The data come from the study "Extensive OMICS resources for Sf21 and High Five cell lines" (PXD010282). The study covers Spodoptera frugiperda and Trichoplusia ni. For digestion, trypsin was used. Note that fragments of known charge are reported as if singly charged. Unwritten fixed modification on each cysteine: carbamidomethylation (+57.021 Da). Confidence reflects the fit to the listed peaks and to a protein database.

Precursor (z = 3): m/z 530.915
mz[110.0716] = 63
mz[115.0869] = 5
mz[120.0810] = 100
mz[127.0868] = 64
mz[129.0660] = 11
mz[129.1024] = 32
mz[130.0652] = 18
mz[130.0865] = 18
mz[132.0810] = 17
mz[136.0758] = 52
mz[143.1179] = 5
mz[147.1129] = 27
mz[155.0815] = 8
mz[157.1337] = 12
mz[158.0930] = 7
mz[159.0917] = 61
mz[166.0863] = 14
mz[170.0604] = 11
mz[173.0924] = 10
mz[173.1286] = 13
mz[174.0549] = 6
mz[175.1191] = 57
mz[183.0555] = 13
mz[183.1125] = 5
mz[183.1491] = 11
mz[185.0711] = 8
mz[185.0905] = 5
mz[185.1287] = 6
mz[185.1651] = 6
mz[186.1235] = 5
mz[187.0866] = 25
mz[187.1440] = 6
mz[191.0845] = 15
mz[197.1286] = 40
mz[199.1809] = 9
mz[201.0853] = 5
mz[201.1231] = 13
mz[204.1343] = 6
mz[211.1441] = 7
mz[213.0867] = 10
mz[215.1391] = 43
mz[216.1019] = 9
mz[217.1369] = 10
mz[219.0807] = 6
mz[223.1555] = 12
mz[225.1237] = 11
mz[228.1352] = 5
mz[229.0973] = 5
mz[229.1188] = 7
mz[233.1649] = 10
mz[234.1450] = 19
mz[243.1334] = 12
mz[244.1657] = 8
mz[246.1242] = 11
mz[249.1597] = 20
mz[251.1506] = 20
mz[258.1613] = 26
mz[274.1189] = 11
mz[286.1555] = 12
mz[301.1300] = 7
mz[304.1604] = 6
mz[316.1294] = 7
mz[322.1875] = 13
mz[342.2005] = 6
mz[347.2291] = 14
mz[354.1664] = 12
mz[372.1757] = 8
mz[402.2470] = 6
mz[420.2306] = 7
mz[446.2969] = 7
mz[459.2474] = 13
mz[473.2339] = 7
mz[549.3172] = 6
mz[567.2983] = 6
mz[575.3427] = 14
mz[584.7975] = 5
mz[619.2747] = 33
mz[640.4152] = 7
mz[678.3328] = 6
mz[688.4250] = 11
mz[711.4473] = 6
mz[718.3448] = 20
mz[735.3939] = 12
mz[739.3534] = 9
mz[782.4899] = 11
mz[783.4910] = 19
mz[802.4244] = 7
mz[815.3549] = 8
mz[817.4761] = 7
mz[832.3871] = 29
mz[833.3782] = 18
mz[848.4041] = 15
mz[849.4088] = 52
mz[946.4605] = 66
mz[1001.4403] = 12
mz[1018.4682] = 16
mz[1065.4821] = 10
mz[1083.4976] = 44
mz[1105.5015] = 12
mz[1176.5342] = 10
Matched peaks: 120.08 immonium F | 110.07 immonium H | 159.09 immonium W | 175.12 y1 | 619.27 y4 | 832.39 y6 | 258.16 a2 | 718.34 y5 | 1018.47 y7 | 322.19 y2 | 459.25 y3 | 1001.44 y7-NH3 | 286.16 b2 | 1105.50 y8 | 1176.53 y9 | 815.35 y6-NH3 | 158.09 y1-NH3
Candidate sequences:
1. VWEASWNVCHFR (confidence 99%)
Theoretical neutral mass: 1589.7198 Da
Share of listed intensity explained: 30%
Measured neutral mass: 1589.723 Da
Order taken from the database: V1-W2